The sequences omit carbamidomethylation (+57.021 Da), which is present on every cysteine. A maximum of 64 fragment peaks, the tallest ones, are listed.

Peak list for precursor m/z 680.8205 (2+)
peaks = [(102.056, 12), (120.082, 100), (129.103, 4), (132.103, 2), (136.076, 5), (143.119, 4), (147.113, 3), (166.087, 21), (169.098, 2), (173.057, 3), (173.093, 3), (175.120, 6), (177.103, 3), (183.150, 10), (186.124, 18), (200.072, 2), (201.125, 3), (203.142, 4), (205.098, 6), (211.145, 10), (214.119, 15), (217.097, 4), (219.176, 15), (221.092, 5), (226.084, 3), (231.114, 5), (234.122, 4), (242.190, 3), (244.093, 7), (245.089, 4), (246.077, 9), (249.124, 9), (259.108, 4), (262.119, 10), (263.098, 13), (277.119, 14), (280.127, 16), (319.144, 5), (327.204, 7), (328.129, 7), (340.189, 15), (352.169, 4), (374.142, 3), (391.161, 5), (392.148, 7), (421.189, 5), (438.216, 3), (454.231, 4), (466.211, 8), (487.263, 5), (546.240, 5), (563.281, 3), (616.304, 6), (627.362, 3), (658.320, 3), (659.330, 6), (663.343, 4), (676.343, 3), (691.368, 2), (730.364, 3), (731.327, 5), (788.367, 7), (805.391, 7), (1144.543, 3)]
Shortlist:
  FGFNPLEFENF (confidence 0.99)
Modified residues: none | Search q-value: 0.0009 | Protein: Laminin subunit alpha-5 (LAMA5, O15230) | Precursor neutral mass: 1359.626 Da | Peptide ends: one end was not made by the enzyme
Labelled peaks: 166.09 -> y1; 280.13 -> y2; 205.10 -> b2; 352.17 -> b3; 466.21 -> b4; 676.34 -> b6; 805.39 -> b7; 262.12 -> y2-H2O; 391.16 -> y3-H2O; 392.15 -> y3-NH3; 546.24 -> b5-NH3; 659.33 -> b6-NH3; 788.37 -> b7-NH3; 177.10 -> a2; 438.22 -> a4; 183.15 -> int PL-CO; 211.15 -> int PL; 226.08 -> int EN-H2O; 244.09 -> int EN; 249.12 -> int EF-CO; 259.11 -> int EF-H2O; 277.12 -> int EF; 319.14 -> int GFN; 340.19 -> int PLE; 454.23 -> int NPLE; 616.30 -> int PLEFE; 102.06 -> imm. E; 120.08 -> imm. F

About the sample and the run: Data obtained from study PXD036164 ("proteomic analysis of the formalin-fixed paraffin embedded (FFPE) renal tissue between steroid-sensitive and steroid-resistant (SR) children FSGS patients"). Sample from Homo sapiens. Sample details: material: kidney biopsy, formalin-fixed paraffin-embedded; clinical group: focal segmental glomerulosclerosis (children). Protein cleavage by trypsin. Spectra from Q Exactive HF, fragmentation method HCD.